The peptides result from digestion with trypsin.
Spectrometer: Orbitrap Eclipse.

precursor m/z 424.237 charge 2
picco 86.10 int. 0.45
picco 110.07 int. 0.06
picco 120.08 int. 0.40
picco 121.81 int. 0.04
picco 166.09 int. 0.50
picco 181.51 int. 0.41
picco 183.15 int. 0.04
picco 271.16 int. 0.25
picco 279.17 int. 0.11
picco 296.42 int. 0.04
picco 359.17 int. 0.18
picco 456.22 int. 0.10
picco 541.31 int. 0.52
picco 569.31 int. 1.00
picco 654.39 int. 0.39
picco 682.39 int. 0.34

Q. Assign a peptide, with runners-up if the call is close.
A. SRDPIIF
Chance of being right: 98%

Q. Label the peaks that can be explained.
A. 86.10 Imm-L/I | 120.08 Imm-F | 166.09 y1 | 279.17 y2 | 359.17 b3 | 456.22 b4 | 541.31 a5 | 569.31 b5 | 654.39 a6 | 682.39 b6